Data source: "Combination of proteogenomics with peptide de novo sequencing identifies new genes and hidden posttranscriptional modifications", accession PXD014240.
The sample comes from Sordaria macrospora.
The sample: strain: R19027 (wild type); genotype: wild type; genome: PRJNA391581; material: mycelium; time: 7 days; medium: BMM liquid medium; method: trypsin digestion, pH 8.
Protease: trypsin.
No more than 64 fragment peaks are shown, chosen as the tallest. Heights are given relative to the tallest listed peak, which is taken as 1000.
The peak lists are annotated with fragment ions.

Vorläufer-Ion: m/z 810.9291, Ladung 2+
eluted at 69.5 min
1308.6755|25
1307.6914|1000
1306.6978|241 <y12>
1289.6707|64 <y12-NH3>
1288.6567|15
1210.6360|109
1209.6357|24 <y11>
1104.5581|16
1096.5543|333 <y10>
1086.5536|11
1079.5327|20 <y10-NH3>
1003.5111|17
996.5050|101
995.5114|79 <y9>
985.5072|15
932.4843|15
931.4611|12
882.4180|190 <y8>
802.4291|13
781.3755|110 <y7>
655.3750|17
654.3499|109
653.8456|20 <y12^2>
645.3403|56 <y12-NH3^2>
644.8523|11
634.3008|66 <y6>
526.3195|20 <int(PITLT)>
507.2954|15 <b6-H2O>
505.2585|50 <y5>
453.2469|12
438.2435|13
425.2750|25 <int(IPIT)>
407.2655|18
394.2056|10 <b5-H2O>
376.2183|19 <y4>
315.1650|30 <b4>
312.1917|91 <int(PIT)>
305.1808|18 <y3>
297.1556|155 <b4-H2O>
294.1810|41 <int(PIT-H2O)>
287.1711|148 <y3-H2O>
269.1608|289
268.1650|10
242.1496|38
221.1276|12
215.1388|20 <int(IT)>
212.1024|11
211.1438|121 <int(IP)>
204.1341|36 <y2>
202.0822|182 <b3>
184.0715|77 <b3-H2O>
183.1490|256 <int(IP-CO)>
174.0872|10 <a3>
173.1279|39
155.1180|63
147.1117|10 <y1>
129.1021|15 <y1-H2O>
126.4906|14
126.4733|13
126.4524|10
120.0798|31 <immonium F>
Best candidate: GGSIPITLTFEEATGK (confident)
Modified residues: none | Calculated mass: 1619.8407 Da | Mass error: +1.8 ppm | Bonds covered: 13 of 15 | Peptide ends: one end was not made by the enzyme